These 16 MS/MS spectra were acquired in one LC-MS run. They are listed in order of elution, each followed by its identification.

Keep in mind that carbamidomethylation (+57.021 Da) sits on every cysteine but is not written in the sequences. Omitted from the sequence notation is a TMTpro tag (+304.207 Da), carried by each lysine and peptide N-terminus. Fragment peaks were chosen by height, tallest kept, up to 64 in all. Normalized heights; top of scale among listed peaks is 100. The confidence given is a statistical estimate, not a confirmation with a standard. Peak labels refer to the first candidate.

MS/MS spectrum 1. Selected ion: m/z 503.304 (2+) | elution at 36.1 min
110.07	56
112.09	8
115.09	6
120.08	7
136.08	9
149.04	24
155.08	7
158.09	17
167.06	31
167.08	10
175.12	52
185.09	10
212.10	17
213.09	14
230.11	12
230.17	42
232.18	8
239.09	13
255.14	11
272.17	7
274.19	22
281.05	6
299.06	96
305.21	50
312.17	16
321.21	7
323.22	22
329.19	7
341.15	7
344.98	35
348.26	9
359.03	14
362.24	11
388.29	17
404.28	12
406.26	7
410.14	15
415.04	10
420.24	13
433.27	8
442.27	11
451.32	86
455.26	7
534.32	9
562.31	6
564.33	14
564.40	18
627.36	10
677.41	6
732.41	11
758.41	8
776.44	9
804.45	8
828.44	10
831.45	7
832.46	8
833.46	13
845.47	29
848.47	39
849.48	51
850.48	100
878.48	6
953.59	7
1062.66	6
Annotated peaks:
- 175.12: y1
- 305.21: intact tag
- 158.09: y1-NH3
- 312.17: y3-NH3
- 564.33: b3
- 255.14: y2-NH3
- 442.27: y4
- 112.09: imm(R-NH3)
- 406.26: b1
- 329.19: y3
- 272.17: y2
- 677.41: b4
Peptide: TSAIGPR [fairly confident]
Calculated monoisotopic mass: 1004.5939 Da | Neutral mass: 1004.593 Da | Stretches of unproven order: S2-A3

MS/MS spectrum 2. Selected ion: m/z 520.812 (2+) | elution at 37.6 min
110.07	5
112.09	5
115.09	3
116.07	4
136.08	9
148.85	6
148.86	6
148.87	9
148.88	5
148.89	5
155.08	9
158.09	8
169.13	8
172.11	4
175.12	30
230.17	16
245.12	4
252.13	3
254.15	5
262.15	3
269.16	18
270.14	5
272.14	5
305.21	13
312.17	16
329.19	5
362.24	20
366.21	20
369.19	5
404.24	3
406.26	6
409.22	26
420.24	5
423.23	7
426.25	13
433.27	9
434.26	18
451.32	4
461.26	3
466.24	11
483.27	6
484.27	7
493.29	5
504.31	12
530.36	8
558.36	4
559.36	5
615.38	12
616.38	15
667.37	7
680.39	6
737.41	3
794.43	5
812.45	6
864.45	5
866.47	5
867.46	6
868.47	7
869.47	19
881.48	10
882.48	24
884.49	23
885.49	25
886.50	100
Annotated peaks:
- 175.12: y1
- 409.22: y4-NH3
- 362.24: b1
- 312.17: y3-NH3
- 426.25: y4
- 305.21: intact tag
- 615.38: b4
- 466.24: y5-NH3
- 158.09: y1-NH3
- 530.36: a3
- 483.27: y5
- 112.09: imm(R-NH3)
- 254.15: internal PVG
- 329.19: y3
- 558.36: b3
- 252.13: internal GPP
Peptide: GPVGPPGR [confident]
Calculated monoisotopic mass: 1039.6099 Da | Neutral mass: 1039.609 Da | Stretches of unproven order: P2-V3, P6-G7

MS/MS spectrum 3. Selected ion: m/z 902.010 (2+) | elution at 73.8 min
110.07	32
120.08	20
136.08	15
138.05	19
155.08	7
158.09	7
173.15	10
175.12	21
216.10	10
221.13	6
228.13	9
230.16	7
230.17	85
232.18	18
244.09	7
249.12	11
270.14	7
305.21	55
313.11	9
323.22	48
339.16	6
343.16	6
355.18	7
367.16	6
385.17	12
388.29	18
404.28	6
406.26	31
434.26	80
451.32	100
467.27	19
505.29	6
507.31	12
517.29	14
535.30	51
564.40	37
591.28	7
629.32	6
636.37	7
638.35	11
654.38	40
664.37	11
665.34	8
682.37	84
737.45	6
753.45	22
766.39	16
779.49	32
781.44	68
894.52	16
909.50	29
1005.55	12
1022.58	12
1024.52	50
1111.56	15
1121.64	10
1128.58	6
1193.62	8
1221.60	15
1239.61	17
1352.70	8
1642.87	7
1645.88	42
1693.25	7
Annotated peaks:
- 451.32: y1
- 682.37: b3
- 434.26: b1
- 781.44: b4
- 305.21: intact tag
- 535.30: b2
- 1024.52: b6
- 654.38: a3
- 564.40: y2
- 779.49: y4
- 406.26: a1
- 909.50: b5
- 753.45: a4
- 120.08: imm(F)
- 1239.61: b8
- 894.52: y5
- 1221.60: b8-H2O
- 1111.56: b7
- 517.29: b2-H2O
- 507.31: a2
- 1022.58: y6
- 1005.55: y6-NH3
- 249.12: internal TF
- 664.37: b3-H2O
- 216.10: internal SQ
- 1121.64: y7
- 228.13: internal VQ
- 1352.70: b9
- 244.09: internal QD
- 221.13: internal TF-CO
- 343.16: internal VQD
Peptide: ETFVQDSQLK [confident]
Calculated monoisotopic mass: 1802.0071 Da | Neutral mass: 1802.005 Da | Stretches of unproven order: none

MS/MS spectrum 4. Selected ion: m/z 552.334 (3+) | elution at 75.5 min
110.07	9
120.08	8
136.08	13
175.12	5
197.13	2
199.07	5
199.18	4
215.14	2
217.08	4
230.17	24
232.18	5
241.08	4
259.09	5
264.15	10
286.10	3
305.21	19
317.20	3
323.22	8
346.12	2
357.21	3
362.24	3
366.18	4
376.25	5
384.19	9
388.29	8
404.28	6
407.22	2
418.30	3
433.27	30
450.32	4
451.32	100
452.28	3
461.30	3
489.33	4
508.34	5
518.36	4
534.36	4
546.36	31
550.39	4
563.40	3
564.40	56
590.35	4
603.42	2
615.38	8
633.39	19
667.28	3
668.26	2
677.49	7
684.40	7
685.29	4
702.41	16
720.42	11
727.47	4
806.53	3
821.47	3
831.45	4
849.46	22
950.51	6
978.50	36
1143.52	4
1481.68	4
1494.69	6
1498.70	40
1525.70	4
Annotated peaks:
- 451.32: y1
- 564.40: y2
- 978.50: b7
- 546.36: b3
- 433.27: b2
- 849.46: b6
- 305.21: intact tag
- 633.39: b4
- 702.41: b5-H2O
- 720.42: b5
- 615.38: b4-H2O
- 677.49: y3
- 950.51: a7
- 199.07: internal SE-H2O
- 259.09: internal EE
- 217.08: internal SE
- 241.08: internal EE-H2O
- 518.36: a3
- 831.45: b6-H2O
- 362.24: b1
- 821.47: a6
- 806.53: y4
- 346.12: internal SEE
Peptide: GAISSEEIIK [confident]
Calculated monoisotopic mass: 1653.9798 Da | Neutral mass: 1653.980 Da | Stretches of unproven order: none

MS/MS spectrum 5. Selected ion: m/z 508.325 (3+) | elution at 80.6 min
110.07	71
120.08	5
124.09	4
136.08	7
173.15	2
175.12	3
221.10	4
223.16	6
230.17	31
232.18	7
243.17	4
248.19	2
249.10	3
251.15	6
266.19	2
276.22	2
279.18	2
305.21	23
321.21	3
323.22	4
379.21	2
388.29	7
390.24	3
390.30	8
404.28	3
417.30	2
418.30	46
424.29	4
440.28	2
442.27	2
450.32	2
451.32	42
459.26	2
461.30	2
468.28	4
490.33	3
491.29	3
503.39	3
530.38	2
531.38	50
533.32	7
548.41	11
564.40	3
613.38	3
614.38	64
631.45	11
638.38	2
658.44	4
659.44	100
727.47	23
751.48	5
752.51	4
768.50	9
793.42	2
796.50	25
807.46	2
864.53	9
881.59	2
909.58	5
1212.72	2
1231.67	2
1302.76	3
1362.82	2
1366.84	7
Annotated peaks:
- 659.44: b3
- 110.07: imm(H)
- 614.38: y2
- 531.38: b2
- 418.30: b1
- 451.32: y1
- 796.50: b4
- 305.21: intact tag
- 727.47: y3
- 631.45: a3
- 768.50: a4
- 864.53: y4
- 390.30: a1
- 136.08: imm(Y)
- 223.16: internal HL-CO
- 251.15: internal HL
- 909.58: b5
- 503.39: a2
- 390.24: b4-NH3++
- 881.59: a5
- 379.21: internal LQH
Peptide: LLQHLYK [confident]
Calculated monoisotopic mass: 1521.9528 Da | Neutral mass: 1521.953 Da | Stretches of unproven order: none

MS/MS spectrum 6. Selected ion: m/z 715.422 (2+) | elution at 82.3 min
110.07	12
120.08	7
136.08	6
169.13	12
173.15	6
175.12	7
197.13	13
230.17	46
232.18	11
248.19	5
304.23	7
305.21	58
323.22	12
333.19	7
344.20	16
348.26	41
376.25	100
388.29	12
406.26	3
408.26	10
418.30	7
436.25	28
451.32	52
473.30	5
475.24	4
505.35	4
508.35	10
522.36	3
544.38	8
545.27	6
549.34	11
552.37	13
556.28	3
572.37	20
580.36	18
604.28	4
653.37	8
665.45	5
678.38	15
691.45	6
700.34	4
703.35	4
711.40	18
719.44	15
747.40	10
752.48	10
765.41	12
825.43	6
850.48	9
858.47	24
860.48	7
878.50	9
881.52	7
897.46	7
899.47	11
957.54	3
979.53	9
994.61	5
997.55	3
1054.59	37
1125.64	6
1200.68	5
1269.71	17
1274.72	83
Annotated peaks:
- 376.25: b1
- 305.21: intact tag
- 451.32: y1
- 348.26: a1
- 1054.59: y6
- 858.47: y4
- 572.37: b3
- 580.36: y2
- 711.40: y3
- 344.20: internal PVF
- 719.44: b4
- 979.53: b6
- 850.48: b5
- 544.38: a3
- 120.08: imm(F)
- 691.45: a4
- 473.30: b2
- 604.28: internal PVFME
- 475.24: internal PVFM
- 957.54: y5
Peptide: APVFMEK [confident]
Calculated monoisotopic mass: 1428.8296 Da | Neutral mass: 1428.829 Da | Stretches of unproven order: none
Likely also present: MIESLTK, charge 2, m/z 715.43; its peaks: b2 549.34, y2 552.37, y3 665.45, b3 678.38, y4 752.48, b4 765.41, b5 878.50, y5 881.52, y6 994.61

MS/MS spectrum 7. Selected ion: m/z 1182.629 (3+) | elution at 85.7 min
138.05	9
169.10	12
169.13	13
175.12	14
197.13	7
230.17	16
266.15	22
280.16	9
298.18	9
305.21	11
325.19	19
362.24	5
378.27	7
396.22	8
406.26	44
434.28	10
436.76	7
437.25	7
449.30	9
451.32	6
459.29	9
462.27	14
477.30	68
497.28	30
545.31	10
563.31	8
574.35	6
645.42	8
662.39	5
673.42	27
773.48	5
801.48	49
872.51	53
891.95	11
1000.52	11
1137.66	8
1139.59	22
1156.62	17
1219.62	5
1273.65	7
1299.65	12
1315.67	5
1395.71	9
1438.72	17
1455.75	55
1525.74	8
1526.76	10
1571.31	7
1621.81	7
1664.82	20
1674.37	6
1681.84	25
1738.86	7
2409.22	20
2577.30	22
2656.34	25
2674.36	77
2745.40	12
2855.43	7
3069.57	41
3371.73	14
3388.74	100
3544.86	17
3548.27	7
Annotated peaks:
- 2674.36: y26
- 477.30: b2
- 1455.75: y14
- 872.51: b6
- 801.48: b5
- 406.26: b1
- 3069.57: y30
- 497.28: y5
- 673.42: b4
- 1681.84: y16
- 2656.34: y26-H2O
- 1139.59: y11-NH3
- 2577.30: y25
- 266.15: internal APP
- 1664.82: y16-NH3
- 2409.22: y23
- 325.19: internal PVQ
- 1156.62: y11
- 1438.72: y14-NH3
- 3371.73: b31
- 175.12: y1
- 462.27: internal PPAPV
- 169.13: internal PV-CO
- 169.10: internal AP
- 2745.40: y27
- 305.21: intact tag
- 891.95: y17++
- 298.18: internal PVT
- 449.30: a2
- 280.16: internal PVT-H2O
- 459.29: b2-H2O
- 645.42: a4
- 396.22: internal APVQ
- 563.31: internal PPAPVT
- 1137.66: b9
- 197.13: internal PV
- 2855.43: y28-H2O
- 378.27: a1
- 574.35: b3
- 773.48: a5
Peptide: TAPVQAPPAPVTVTETPEPAMPSGVYRPPGAR [fairly confident]
Calculated monoisotopic mass: 3544.8673 Da | Neutral mass: 3544.865 Da | Stretches of unproven order: P8-A9, P10-E15, P17-E18, P19-M21, P22-R27, P28-A31

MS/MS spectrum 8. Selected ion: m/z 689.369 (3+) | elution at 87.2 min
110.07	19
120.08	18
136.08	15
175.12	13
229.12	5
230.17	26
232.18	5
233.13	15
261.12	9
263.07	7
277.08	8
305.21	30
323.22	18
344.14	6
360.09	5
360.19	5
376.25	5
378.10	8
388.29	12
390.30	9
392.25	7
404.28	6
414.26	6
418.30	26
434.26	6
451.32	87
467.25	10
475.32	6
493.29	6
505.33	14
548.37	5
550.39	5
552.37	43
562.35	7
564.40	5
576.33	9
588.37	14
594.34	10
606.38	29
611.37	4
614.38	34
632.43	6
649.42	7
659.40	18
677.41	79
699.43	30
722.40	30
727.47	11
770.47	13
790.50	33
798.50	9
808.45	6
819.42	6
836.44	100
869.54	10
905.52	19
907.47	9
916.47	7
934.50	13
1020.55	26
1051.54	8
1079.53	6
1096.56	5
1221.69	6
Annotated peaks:
- 451.32: y1
- 677.41: b4
- 552.37: y2
- 790.50: b5
- 305.21: intact tag
- 699.43: y3
- 606.38: b3
- 418.30: b1
- 1020.55: b7
- 905.52: b6
- 659.40: b4-H2O
- 120.08: imm(F)
- 588.37: b3-H2O
- 505.33: b2
- 770.47: y4
- 390.30: a1
- 378.10: internal DDM[+15.9949]
- 277.08: internal M[+15.9949]E
- 649.42: a4
- 263.07: internal DM[+15.9949]
- 344.14: internal IDD
- 229.12: internal ID
Peptide: ISTAIDDM[+15.9949]EAFTK [confident]
Calculated monoisotopic mass: 2065.0899 Da | Neutral mass: 2065.085 Da | Stretches of unproven order: M8-E9
Likely also present: STTQNPYVAALYK, charge 3, m/z 688.73; its peaks: b2 493.29, b3 594.34, y2 614.38, b4 722.40, y3 727.47, y4 798.50, b5 836.44, y5 869.54, b7 1096.56

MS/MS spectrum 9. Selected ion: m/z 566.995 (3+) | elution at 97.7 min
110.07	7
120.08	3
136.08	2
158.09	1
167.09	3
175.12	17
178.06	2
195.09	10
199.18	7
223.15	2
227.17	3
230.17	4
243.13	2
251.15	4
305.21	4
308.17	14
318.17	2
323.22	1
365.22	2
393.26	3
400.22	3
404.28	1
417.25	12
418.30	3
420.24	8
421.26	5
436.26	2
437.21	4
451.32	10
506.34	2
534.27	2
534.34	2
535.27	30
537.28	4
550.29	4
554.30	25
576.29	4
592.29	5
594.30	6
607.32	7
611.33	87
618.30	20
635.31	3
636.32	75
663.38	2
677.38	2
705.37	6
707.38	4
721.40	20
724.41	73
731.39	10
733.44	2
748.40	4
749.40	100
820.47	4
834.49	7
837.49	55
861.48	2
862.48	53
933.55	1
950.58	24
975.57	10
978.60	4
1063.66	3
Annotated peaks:
- 749.40: b4
- 611.33: y5
- 636.32: b3
- 724.41: y6
- 837.49: y7
- 862.48: b5
- 535.27: b2
- 554.30: y4
- 950.58: y8
- 721.40: a4
- 618.30: b3-H2O
- 175.12: y1
- 308.17: internal IGH
- 417.25: y3
- 195.09: internal GH
- 731.39: b4-H2O
- 975.57: b6
- 420.24: b1
- 110.07: imm(H)
- 199.18: internal LL-CO
- 834.49: a5
- 594.30: y5-NH3
- 421.26: internal LIGH
- 707.38: y6-NH3
- 305.21: intact tag
- 437.21: internal GHLE
- 251.15: internal HL
- 820.47: y7-NH3
- 537.28: y4-NH3
- 227.17: internal LL
- 400.22: y3-NH3
- 167.09: internal GH-CO
- 1063.66: y9
- 223.15: internal HL-CO
- 243.13: internal LE
- 933.55: y8-NH3
- 158.09: y1-NH3
Peptide: DDTLLLIGHLER [confident]
Calculated monoisotopic mass: 1697.9637 Da | Neutral mass: 1697.963 Da | Stretches of unproven order: L10-E11

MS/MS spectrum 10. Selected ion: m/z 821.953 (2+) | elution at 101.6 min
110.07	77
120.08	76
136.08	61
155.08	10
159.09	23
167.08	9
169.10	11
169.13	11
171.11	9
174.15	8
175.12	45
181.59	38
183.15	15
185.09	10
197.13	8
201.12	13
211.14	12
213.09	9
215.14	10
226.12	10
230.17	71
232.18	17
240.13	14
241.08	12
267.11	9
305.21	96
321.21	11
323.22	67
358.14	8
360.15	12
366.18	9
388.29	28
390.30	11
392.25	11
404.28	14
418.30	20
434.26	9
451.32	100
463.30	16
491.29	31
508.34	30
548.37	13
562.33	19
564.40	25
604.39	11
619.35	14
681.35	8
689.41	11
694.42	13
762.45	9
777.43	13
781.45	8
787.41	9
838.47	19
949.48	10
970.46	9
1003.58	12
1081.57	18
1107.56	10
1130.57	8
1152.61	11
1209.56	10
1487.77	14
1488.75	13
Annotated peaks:
- 451.32: y1
- 305.21: intact tag
- 491.29: b1
- 508.34: y2
- 159.09: imm(W)
- 838.47: y5
- 562.33: b2
- 1081.57: y7
- 463.30: a1
- 619.35: b3
- 694.42: y3
- 1152.61: y8
- 949.48: b6
- 787.41: b4-H2O
- 781.45: y4
Peptide: WAGWGSWGK [confident]
Calculated monoisotopic mass: 1641.8913 Da | Neutral mass: 1641.891 Da | Stretches of unproven order: none

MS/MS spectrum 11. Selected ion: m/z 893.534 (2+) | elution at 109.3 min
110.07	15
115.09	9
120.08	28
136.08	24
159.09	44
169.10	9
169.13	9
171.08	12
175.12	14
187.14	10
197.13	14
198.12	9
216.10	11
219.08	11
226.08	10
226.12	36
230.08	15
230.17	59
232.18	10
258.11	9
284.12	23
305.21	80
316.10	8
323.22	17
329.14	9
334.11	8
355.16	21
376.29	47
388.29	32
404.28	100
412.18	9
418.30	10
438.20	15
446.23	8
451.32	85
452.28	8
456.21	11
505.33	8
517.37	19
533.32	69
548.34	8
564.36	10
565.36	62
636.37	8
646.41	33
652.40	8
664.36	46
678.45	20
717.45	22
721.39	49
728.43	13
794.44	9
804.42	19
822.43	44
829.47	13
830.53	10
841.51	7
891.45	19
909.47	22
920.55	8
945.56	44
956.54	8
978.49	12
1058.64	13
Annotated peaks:
- 404.28: b1
- 451.32: y1
- 305.21: intact tag
- 565.36: y2
- 376.29: a1
- 945.56: b6
- 646.41: b3
- 136.08: imm(Y)
- 717.45: b4
- 517.37: b2
- 728.43: y3
- 1058.64: b7
- 830.53: b5
- 548.34: y2-NH3
- 956.54: y5
- 841.51: y4
Peptide: VLEALDLYNK [confident]
Calculated monoisotopic mass: 1785.0533 Da | Neutral mass: 1785.053 Da | Stretches of unproven order: none
Likely also present: VEMGTSSQNDVDMSWIPQETLNQINK, charge 4, m/z 893.95; its peaks: b2 533.32, b3 664.36, y3 678.45, b4 721.39, b5 822.43, b6 909.47, y5 920.55

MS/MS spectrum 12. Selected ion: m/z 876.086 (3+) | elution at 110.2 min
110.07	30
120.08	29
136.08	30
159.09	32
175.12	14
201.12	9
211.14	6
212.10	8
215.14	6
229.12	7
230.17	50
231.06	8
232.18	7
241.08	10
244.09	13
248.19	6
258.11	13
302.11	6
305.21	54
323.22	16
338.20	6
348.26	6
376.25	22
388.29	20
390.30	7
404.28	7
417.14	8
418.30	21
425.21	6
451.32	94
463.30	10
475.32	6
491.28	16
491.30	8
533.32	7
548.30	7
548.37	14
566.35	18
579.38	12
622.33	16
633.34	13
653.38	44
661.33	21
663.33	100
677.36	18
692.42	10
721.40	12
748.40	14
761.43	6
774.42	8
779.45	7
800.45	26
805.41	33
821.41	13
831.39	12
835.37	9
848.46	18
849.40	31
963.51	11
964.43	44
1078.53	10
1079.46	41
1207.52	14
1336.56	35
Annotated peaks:
- 663.33: b4
- 451.32: y1
- 305.21: intact tag
- 653.38: y3
- 964.43: b6
- 1079.46: b7
- 1336.56: b9
- 159.09: imm(W)
- 849.40: b5
- 136.08: imm(Y)
- 120.08: imm(F)
- 800.45: y4
- 376.25: b1
- 566.35: y2
- 491.28: b2
- 1207.52: b8
- 821.41: a5
- 258.11: internal QE
- 244.09: internal DQ
- 831.39: b5-H2O
- 963.51: y5
- 1078.53: y6
- 201.12: internal EV-CO
- 417.14: internal DWD
- 231.06: internal DD
- 229.12: internal EV
- 548.30: b3
- 302.11: internal DW
- 348.26: a1
Peptide: ADGDWDDQEVLDYFSDK [confident]
Calculated monoisotopic mass: 2625.2368 Da | Neutral mass: 2625.236 Da | Stretches of unproven order: V10-L11

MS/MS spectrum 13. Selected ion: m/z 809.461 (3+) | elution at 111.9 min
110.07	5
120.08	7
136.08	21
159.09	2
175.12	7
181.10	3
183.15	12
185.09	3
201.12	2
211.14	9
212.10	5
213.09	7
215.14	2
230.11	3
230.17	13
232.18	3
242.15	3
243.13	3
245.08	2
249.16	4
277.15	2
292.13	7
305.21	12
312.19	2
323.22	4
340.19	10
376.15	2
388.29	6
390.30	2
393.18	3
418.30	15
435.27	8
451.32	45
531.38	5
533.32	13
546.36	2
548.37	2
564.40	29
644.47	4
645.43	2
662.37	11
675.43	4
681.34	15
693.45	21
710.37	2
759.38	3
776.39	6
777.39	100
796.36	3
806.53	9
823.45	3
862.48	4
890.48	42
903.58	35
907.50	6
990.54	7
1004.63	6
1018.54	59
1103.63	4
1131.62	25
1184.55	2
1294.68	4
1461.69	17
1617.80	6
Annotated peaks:
- 777.39: b4
- 1018.54: b6
- 451.32: y1
- 890.48: b5
- 903.58: y5
- 564.40: y2
- 1131.62: b7
- 693.45: y3
- 136.08: imm(Y)
- 418.30: b1
- 533.32: b2
- 305.21: intact tag
- 183.15: internal PL-CO
- 662.37: b3
- 340.19: internal PLE
- 806.53: y4
- 211.14: internal PL
- 990.54: a6
- 292.13: internal YQ
- 1004.63: y6
- 212.10: internal QT-H2O
- 1294.68: b8
- 675.43: y3-H2O
- 249.16: internal LY-CO
- 862.48: a5
- 1103.63: a7
- 759.38: b4-H2O
- 230.11: internal QT
- 242.15: internal LQ
- 243.13: internal LE
- 393.18: internal YQT
- 390.30: a1
- 215.14: internal LE-CO
- 245.08: internal DE
- 277.15: internal LY
- 312.19: internal TPL
Peptide: LDEDLQLYQTPLELK [confident]
Calculated monoisotopic mass: 2425.3601 Da | Neutral mass: 2425.361 Da | Stretches of unproven order: none

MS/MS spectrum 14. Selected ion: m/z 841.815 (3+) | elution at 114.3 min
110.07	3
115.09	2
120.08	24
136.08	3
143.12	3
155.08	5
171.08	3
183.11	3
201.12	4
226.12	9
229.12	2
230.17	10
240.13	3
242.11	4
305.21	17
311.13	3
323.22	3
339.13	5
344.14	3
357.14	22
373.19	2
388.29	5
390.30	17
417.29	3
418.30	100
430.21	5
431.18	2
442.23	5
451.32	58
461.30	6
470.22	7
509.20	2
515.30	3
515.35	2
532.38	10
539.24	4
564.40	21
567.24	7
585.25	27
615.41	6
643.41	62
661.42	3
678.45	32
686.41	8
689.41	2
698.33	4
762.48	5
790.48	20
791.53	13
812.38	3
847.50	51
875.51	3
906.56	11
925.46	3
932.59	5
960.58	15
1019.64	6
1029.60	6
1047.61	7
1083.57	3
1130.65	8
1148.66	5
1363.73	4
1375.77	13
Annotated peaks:
- 418.30: b1
- 643.41: b3
- 451.32: y1
- 847.50: b5
- 678.45: y3
- 585.25: internal PGSDLD
- 120.08: imm(F)
- 357.14: internal PGSD
- 564.40: y2
- 790.48: b4
- 390.30: a1
- 305.21: intact tag
- 960.58: b6
- 1375.77: y10
- 791.53: y4
- 906.56: y5
- 226.12: internal PQ
- 1130.65: b8-H2O
- 470.22: internal PGSDL
- 1047.61: b7
- 1029.60: b7-H2O
- 1019.64: y6
- 615.41: a3
- 932.59: a6
- 155.08: internal PG
- 762.48: a4
- 430.21: internal PQFG
- 1148.66: b8
- 242.11: internal PGS
- 201.12: internal IS
- 344.14: internal DLD
- 183.11: internal IS-H2O
- 661.42: y3-NH3
- 515.35: b2
- 229.12: internal DL
- 431.18: internal SDLD
- 373.19: internal PQF
Peptide: LPQFGISTPGSDLDINIK [confident]
Calculated monoisotopic mass: 2522.4241 Da | Neutral mass: 2522.423 Da | Stretches of unproven order: P9-D12

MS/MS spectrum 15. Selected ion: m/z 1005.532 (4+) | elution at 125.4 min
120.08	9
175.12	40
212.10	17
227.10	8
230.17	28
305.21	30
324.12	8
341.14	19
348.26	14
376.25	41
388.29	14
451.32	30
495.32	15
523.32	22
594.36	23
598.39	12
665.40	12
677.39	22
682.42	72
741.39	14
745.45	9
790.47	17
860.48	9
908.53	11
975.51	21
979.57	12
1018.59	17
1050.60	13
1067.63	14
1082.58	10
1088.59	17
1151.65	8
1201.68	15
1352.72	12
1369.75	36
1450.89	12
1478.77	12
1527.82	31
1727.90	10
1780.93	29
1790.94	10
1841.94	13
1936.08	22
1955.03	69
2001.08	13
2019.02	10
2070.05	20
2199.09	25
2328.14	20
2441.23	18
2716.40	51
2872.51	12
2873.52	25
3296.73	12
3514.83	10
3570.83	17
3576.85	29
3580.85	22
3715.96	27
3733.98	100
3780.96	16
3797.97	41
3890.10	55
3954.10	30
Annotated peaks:
- 682.42: y6
- 1955.03: y19-CH4SO
- 376.25: b1
- 175.12: y1
- 1369.75: y13
- 305.21: intact tag
- 2199.09: y21-CH4SO
- 2873.52: y24-CH4SO
- 594.36: b3
- 523.32: b2
- 677.39: b4-CH4SO
- 2328.14: y22-CH4SO
- 2070.05: y20-CH4SO
- 2441.23: y23-CH4SO
- 1018.59: b7-CH4SO
- 790.47: b5-CH4SO
- 495.32: a2
- 741.39: b4
- 348.26: a1
- 1067.63: y10
- 1050.60: y10-NH3
- 1841.94: y18-CH4SO
- 2001.08: b12
- 665.40: y6-NH3
- 1450.89: b8-CH4SO
- 979.57: y9-NH3
- 1352.72: y13-NH3
- 908.53: y8-NH3
- 2019.02: y19
- 1727.90: y17-CH4SO
- 1082.58: b7
- 120.08: imm(F)
- 1151.65: y11-NH3
Peptide: AFAM[+15.9949]IIDKLEEDINSSM[+15.9949]TNSTAASRPPVTLR [fairly confident]
Calculated monoisotopic mass: 4018.1000 Da | Neutral mass: 4018.099 Da | Stretches of unproven order: I5-D7, K8-D12, I13-T18, N19-T21, A22-R25, P26-L30

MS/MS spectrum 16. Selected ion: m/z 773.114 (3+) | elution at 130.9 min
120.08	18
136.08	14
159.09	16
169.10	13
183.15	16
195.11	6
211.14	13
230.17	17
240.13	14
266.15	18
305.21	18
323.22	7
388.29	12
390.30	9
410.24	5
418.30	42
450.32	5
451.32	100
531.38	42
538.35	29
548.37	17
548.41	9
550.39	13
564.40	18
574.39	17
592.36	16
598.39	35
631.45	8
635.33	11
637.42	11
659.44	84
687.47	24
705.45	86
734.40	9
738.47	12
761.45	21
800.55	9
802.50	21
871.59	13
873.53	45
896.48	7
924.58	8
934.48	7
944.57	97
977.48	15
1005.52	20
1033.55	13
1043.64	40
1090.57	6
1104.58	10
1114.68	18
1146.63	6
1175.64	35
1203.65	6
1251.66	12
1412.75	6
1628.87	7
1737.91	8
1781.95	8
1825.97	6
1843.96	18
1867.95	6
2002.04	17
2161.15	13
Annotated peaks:
- 451.32: y1
- 944.57: b7
- 705.45: b4
- 873.53: b6
- 1043.64: b8
- 598.39: y2
- 802.50: b5
- 761.45: y3
- 1005.52: y5
- 1114.68: b9
- 305.21: intact tag
- 120.08: imm(F)
- 592.36: b3
- 183.15: internal LP-CO
- 240.13: internal PAA
- 136.08: imm(Y)
- 211.14: internal LP
- 169.10: internal PA
- 1104.58: y6
- 1203.65: y7
- 410.24: internal PAAVA
Peptide: SSLLPAAVAVVDEYFK [confident]
Calculated monoisotopic mass: 2316.3226 Da | Neutral mass: 2316.320 Da | Stretches of unproven order: S1-L3, D12-E13

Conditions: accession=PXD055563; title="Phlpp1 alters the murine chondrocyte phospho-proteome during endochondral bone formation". Organism of origin: Mus musculus. The sample: material: chondrocytes; extract: total protein (unenriched); fraction: 01. Protease: trypsin. Data acquired on Orbitrap Fusion Lumos.